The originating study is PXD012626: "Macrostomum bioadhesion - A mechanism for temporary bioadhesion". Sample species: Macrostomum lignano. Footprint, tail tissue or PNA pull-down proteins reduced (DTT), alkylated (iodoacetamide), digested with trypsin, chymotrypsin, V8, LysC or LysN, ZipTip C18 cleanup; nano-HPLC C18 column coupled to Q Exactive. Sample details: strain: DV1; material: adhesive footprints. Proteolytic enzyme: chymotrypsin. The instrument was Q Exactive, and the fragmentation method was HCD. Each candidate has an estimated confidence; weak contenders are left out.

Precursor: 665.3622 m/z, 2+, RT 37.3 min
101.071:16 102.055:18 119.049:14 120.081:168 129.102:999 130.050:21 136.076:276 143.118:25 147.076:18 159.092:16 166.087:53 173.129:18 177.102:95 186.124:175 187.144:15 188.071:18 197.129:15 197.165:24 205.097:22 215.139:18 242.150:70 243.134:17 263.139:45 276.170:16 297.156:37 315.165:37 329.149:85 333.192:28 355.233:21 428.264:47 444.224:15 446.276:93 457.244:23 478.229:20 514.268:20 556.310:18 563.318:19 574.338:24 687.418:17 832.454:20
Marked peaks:
* 166.087 = y1
* 329.149 = y2
* 457.244 = y3
* 514.268 = y4
* 563.318 = y9^2
* 205.097 = b2
* 333.192 = b3
* 446.276 = b4
* 574.338 = b5
* 687.418 = b6
* 428.264 = b4-H2O
* 177.102 = a2
* 297.156 = int(EGK-H2O)
* 315.165 = int(EGK)
* 355.233 = int(IQI)
* 478.229 = int(EGKY)
* 101.071 = imm. Q
* 102.055 = imm. E
* 120.081 = imm. F
* 136.076 = imm. Y
Putative IDs: {"GFKIQIEGKYF": 0.99}
Mass error: -2.3 ppm
Cleavages seen: 9 of 10
Neutral mass: 1328.710 Da
Residues whose order the peaks leave open: G1-F2